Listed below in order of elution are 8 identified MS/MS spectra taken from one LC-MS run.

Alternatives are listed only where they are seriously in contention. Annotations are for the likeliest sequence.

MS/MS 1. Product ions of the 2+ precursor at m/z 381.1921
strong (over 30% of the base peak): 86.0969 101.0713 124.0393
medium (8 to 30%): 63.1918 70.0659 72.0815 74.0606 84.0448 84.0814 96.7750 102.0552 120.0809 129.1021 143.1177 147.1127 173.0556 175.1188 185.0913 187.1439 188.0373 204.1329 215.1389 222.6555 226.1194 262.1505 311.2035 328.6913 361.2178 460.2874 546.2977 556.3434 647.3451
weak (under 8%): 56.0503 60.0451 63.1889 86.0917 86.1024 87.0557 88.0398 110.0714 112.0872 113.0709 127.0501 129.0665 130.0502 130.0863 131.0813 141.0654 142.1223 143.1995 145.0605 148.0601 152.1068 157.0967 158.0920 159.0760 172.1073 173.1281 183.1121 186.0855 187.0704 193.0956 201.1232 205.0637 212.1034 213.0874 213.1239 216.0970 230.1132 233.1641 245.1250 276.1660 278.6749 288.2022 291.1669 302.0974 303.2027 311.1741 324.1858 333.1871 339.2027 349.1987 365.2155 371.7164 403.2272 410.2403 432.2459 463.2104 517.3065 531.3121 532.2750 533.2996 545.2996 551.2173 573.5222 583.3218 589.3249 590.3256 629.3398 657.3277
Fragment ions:
175.1188 → y_1+ +R
262.1505 → y_2+ +S
361.2178 → y_3+ +V
460.2874 → y_4+ +V
589.3249 → y_5+ +E
173.0556 → b_2+ +DG
302.0974 → b_3+ +E
158.0920 → y_1-NH3+
245.1250 → y_2-NH3+
88.0398 → a_1+
145.0605 → a_2+
60.0451 → immonium S
72.0815 → immonium V
84.0448 → immonium E-H2O
102.0552 → immonium E
112.0872 → immonium R-NH3
First choice: DGEVVSR
Confidence: 0.95
Alternative assignments: none found
Precursor error: -2.5 ppm

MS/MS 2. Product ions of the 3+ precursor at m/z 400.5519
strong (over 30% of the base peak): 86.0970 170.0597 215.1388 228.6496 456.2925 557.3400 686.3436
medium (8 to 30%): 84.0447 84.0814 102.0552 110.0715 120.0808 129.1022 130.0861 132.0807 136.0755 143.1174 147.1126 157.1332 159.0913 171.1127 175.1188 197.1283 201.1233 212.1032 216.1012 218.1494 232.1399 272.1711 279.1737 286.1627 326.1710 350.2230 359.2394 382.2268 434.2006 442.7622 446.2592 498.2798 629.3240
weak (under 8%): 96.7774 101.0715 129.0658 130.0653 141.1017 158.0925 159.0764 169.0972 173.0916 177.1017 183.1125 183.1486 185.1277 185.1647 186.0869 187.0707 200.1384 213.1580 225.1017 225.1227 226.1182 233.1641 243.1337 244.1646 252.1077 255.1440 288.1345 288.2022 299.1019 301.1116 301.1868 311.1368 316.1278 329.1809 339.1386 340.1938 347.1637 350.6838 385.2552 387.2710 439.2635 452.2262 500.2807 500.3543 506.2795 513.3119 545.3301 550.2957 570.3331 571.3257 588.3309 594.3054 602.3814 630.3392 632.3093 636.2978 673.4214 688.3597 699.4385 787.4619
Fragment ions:
147.1126 → y_1+ +K
218.1494 → y_2+ +A
446.2592 → y_4+ +VE
545.3301 → y_5+ +V
673.4214 → y_6+ +K
787.4619 → y_7+ +N
442.7622 → y_8++ +P
316.1278 → b_2+ +WE
129.1022 → y_1-H2O+
130.0861 → y_1-NH3+
200.1384 → y_2-H2O+
201.1233 → y_2-NH3+
329.1809 → y_3-H2O+
498.2798 → y_9-H2O++
288.1345 → a_2+
84.0447 → immonium E-H2O
84.0814 → immonium K-NH3
102.0552 → immonium E
159.0913 → immonium W
First choice: WEPNKVVEAK
Confidence: 0.90
Alternative assignments: none found
Precursor error: -0.6 ppm

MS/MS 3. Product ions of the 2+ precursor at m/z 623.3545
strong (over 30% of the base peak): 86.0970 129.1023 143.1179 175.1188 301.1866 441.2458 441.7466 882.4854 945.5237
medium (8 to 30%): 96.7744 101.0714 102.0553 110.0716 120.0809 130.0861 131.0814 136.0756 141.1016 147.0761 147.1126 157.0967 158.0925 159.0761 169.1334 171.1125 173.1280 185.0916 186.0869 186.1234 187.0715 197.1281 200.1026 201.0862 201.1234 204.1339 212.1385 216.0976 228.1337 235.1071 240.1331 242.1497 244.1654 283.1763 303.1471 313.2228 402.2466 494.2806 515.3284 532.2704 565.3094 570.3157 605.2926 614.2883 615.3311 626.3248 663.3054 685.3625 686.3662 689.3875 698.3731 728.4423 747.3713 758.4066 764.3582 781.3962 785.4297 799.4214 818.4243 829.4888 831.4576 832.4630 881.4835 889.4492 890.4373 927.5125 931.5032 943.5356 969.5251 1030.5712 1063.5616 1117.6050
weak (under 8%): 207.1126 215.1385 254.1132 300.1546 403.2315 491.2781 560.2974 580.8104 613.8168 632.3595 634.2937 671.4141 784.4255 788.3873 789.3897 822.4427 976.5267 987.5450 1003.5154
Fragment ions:
147.1126 → y_1+ +K
204.1339 → y_2+ +G
301.1866 → y_3+ +P
689.3875 → y_7+
818.4243 → y_8+ +E
931.5032 → y_9+ +L
1030.5712 → y_10+ +V
1117.6050 → y_11+ +S
945.5237 → b_9+
129.1023 → y_1-H2O+
130.0861 → y_1-NH3+
186.1234 → y_2-H2O+
283.1763 → y_3-H2O+
927.5125 → b_9-H2O+
86.0970 → immonium L/I
102.0553 → immonium E
First choice: KSVLESSTLPGK
Confidence: 0.99
Alternative assignments: none found
Precursor error: -2.5 ppm

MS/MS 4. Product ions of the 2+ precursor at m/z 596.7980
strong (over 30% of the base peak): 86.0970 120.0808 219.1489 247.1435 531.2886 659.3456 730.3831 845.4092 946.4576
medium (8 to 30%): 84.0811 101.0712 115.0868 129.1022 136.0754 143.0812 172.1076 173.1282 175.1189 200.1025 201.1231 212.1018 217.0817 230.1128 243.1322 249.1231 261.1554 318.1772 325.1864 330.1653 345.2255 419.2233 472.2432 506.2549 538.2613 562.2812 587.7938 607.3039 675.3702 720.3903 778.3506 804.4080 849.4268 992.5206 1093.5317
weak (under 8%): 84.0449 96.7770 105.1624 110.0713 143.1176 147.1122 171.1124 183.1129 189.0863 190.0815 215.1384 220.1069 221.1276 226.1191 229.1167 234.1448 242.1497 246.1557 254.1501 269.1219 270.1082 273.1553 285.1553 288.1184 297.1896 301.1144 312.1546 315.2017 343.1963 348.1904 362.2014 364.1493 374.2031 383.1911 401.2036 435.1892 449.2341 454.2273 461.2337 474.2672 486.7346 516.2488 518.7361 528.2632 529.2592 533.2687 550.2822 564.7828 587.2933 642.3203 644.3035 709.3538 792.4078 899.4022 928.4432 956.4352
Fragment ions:
147.1122 → y_1+ +K
234.1448 → y_2+ +S
709.3538 → y_6+
171.1124 → b_2+ +IG
285.1553 → b_3+ +N
730.3831 → b_7+
129.1022 → y_1-H2O+
143.1176 → a_2+
587.7938 → precursor-H2O++
84.0449 → immonium Q-NH3
84.0811 → immonium K-NH3
86.0970 → immonium L/I
101.0712 → immonium Q
120.0808 → immonium F
First choice: IGNAQVFNDSK
Confidence: 0.85
Alternative assignments: none found
Precursor error: -5.8 ppm

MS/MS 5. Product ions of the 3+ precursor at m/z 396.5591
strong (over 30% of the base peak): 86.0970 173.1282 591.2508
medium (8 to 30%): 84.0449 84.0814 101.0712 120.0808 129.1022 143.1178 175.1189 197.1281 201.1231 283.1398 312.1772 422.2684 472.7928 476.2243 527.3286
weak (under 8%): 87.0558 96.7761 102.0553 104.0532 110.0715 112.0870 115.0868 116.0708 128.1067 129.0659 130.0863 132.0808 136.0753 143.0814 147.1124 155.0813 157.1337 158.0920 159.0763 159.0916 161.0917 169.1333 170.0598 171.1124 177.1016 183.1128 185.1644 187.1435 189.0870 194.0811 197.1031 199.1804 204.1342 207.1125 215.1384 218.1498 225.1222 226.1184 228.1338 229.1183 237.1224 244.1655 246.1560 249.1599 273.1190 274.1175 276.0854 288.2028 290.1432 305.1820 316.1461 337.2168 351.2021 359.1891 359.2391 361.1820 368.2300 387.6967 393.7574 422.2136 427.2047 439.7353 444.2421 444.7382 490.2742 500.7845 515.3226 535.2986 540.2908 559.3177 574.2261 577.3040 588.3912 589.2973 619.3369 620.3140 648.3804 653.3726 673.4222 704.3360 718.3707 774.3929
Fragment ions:
175.1189 → y_1+ +R
312.1772 → y_2+ +H
427.2047 → y_3+ +D
540.2908 → y_4+ +L
653.3726 → y_5+ +I
422.2136 → b_4+
535.2986 → b_5+ +L
648.3804 → b_6+ +I
158.0920 → y_1-NH3+
86.0970 → immonium L/I
87.0558 → immonium N
110.0715 → immonium H
112.0870 → immonium R-NH3
First choice: HNGILILDHR
Confidence: 0.95
Alternative assignments: none found
Precursor error: -1.4 ppm

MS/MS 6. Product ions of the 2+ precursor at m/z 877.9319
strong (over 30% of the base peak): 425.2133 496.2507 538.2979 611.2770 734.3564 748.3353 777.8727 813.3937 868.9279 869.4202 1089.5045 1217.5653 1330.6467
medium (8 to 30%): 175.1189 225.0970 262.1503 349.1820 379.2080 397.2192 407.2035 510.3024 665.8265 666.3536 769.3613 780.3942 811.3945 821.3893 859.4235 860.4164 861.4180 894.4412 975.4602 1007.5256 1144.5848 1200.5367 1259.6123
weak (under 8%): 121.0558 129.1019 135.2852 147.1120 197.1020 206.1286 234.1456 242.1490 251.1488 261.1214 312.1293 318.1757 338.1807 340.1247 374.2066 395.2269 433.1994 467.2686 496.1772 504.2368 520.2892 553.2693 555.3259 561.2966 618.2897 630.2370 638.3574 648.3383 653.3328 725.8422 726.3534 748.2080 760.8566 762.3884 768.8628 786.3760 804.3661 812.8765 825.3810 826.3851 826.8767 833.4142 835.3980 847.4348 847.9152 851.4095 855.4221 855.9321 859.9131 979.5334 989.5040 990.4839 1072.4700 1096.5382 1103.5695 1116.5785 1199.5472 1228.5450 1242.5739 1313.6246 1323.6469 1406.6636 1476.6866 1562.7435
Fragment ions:
175.1189 → y_1+ +R
262.1503 → y_2+ +S
349.1820 → y_3+ +S
496.2507 → y_4+ +F
611.2770 → y_5+ +D
748.3353 → y_6+ +H
861.4180 → y_7+ +I
975.4602 → y_8+ +N
1089.5045 → y_9+ +N
1217.5653 → y_10+ +Q
1330.6467 → y_11+ +L
665.8265 → y_11++
734.3564 → y_12++ +H
777.8727 → y_13++ +S
821.3893 → y_14++ +S
425.2133 → b_4+
538.2979 → b_5+ +L
666.3536 → b_6+ +Q
780.3942 → b_7+ +N
894.4412 → b_8+ +N
1007.5256 → b_9+ +I
1144.5848 → b_10+ +H
1259.6123 → b_11+ +D
1072.4700 → y_9-NH3+
1199.5472 → y_10-H2O+
1200.5367 → y_10-NH3+
1313.6246 → y_11-NH3+
725.8422 → y_12-NH3++
768.8628 → y_13-H2O++
769.3613 → y_13-NH3++
812.8765 → y_14-NH3++
407.2035 → b_4-H2O+
520.2892 → b_5-H2O+
648.3383 → b_6-H2O+
762.3884 → b_7-H2O+
1242.5739 → b_11-NH3+
1476.6866 → b_13-NH3+
1562.7435 → b_14-H2O+
397.2192 → a_4+
510.3024 → a_5+
638.3574 → a_6+
979.5334 → a_9+
868.9279 → precursor-H2O++
869.4202 → precursor-NH3++
197.1020 → internal SH-CO
225.0970 → internal SH
242.1490 → internal LQ
251.1488 → internal HL
312.1293 → internal SSH
338.1807 → internal SHL
379.2080 → internal HLQ
First choice: LSSHLQNNIHDFSSR
Confidence: 0.99
Alternative assignments: none found
Precursor error: -0.2 ppm

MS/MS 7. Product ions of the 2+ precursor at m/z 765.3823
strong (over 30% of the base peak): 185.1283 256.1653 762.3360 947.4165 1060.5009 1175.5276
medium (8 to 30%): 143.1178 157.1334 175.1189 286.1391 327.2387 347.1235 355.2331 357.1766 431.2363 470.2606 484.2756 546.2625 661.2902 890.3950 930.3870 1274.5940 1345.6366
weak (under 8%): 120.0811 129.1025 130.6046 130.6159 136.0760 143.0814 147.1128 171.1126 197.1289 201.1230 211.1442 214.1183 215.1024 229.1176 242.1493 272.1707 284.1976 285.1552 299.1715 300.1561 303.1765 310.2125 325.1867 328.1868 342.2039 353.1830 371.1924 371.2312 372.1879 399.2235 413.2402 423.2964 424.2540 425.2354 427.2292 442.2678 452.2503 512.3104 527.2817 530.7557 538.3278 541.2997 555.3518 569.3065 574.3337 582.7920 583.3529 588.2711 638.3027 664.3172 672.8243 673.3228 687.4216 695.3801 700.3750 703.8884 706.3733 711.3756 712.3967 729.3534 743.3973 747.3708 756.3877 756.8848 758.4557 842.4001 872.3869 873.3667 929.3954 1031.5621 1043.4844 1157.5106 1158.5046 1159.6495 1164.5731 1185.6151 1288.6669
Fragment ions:
175.1189 → y_1+ +R
303.1765 → y_2+ +Q
431.2363 → y_3+ +Q
546.2625 → y_4+ +D
661.2902 → y_5+ +D
762.3360 → y_6+ +T
890.3950 → y_7+ +Q
947.4165 → y_8+ +G
1060.5009 → y_9+ +L
530.7557 → y_9++
1175.5276 → y_10+ +D
588.2711 → y_10++
1274.5940 → y_11+ +V
1345.6366 → y_12+ +A
673.3228 → y_12++
185.1283 → b_2+ +LA
256.1653 → b_3+ +A
355.2331 → b_4+ +V
470.2606 → b_5+ +D
872.3869 → y_7-H2O+
873.3667 → y_7-NH3+
930.3870 → y_8-NH3+
1157.5106 → y_10-H2O+
1158.5046 → y_10-NH3+
664.3172 → y_12-H2O++
452.2503 → b_5-H2O+
157.1334 → a_2+
327.2387 → a_4+
442.2678 → a_5+
143.0814 → internal AA
143.1178 → internal AV-CO
171.1126 → internal AV
201.1230 → internal DL-CO
215.1024 → internal VD
229.1176 → internal DL
242.1493 → internal AAV
286.1391 → internal AVD
299.1715 → internal LGQ
328.1868 → internal VDL
357.1766 → internal AAVD
399.2235 → internal AVDL
First choice: LAAVDLGQTDDQQR
Confidence: 0.99
Alternative assignments: none found
Precursor error: +1.2 ppm

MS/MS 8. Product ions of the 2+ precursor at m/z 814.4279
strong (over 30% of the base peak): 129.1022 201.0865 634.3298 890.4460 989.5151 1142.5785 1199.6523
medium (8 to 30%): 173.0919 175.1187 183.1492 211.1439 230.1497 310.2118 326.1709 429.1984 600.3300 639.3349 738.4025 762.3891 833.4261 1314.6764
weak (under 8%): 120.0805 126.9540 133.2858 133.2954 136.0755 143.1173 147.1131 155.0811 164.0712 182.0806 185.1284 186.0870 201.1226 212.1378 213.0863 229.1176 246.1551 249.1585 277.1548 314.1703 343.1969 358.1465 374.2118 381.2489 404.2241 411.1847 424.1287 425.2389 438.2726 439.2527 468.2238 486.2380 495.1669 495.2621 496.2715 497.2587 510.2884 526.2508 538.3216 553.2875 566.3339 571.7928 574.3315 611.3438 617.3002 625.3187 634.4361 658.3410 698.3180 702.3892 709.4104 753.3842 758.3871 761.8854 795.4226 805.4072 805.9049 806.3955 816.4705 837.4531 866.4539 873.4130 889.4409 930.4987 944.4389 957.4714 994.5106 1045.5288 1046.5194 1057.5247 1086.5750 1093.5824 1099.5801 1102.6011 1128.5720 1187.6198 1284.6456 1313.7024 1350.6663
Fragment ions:
175.1187 → y_1+ +R
246.1551 → y_2+ +A
374.2118 → y_3+ +Q
634.3298 → y_5+ +PY
762.3891 → y_6+ +Q
833.4261 → y_7+ +A
890.4460 → y_8+ +G
989.5151 → y_9+ +V
495.2621 → y_9++
1102.6011 → y_10+ +L
1199.6523 → y_11+ +P
600.3300 → y_11++
1314.6764 → y_12+ +D
201.0865 → b_2+ +AE
314.1703 → b_3+ +I
429.1984 → b_4+ +D
526.2508 → b_5+ +P
639.3349 → b_6+ +L
738.4025 → b_7+ +V
795.4226 → b_8+ +G
866.4539 → b_9+ +A
994.5106 → b_10+ +Q
617.3002 → y_5-NH3+
873.4130 → y_8-NH3+
411.1847 → b_4-H2O+
173.0919 → a_2+
805.9049 → precursor-NH3++
183.1492 → internal PL-CO
201.1226 → internal ID-CO
211.1439 → internal PL
213.0863 → internal DP
229.1176 → internal ID
310.2118 → internal PLV
326.1709 → internal IDP
425.2389 → internal DPLV
438.2726 → internal PLVGA
439.2527 → internal IDPL
136.0755 → immonium Y
First choice: AEIDPLVGAQPYQAR
Confidence: 0.99
Alternative assignments: none found
Precursor error: +2.9 ppm

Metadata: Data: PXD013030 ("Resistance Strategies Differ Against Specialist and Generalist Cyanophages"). The study examines how naturally resistant marine Synechococcus cyanobacteria resist infection by specialist and generalist cyanophages, and whether resistance acts outside the cell (blocking entry) or inside it (arrest during infection). Proteomics was run on cyanobacterial cultures infected with cyanophages, plus an uninfected culture. The sample: organism: Synechococcus; treatment: cyanophage infection. Protease for the digest: trypsin. Note that the data were acquired on Q Exactive with HCD fragmentation.